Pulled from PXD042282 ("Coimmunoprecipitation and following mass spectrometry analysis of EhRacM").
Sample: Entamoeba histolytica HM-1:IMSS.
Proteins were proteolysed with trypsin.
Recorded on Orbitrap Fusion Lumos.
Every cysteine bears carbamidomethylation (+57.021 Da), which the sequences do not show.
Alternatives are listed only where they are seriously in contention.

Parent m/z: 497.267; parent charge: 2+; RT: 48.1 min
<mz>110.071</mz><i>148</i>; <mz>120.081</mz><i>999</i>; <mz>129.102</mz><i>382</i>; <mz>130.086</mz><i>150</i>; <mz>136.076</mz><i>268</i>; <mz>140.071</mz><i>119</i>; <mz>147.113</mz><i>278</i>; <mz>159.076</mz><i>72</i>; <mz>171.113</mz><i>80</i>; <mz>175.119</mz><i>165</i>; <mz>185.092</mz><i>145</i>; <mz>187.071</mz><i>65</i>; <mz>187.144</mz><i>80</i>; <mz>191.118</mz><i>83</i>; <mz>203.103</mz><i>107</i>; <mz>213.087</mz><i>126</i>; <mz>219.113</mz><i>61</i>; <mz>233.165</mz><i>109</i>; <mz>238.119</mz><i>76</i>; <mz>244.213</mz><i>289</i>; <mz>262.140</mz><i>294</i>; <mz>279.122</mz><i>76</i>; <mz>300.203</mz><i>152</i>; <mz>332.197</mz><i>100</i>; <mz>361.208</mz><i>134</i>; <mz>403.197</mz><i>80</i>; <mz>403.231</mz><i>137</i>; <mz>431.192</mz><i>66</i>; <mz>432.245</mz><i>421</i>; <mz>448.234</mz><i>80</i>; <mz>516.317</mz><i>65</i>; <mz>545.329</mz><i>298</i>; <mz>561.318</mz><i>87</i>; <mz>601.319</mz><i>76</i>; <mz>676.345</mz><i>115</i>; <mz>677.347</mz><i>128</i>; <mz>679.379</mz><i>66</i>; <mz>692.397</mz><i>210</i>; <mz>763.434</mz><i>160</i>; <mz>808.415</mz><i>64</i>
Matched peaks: 120.08 imm. F, 129.10 y1-H2O, 130.09 y1-NH3, 147.11 y1, 171.11 AV internal, 191.12 AF-CO internal, 203.10 a2, 213.09 b2-H2O, 219.11 AF internal, 262.14 y2, 332.20 AFI internal, 361.21 y3, 403.23 AFIA internal, 431.19 b4-H2O, 432.25 y4, 545.33 y5, 692.40 y6, 763.43 y7
Best hit: ETAFIAVDK (confident, 99%)
PTMs: none
Molecular formula: C45H72N10O15
Theoretical neutral mass: 992.5179 Da
Matched intensity: 62%
Bond coverage: 7 of 8
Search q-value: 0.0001
Observed mass: 992.519 Da
Order not shown by the fragments: E1-T2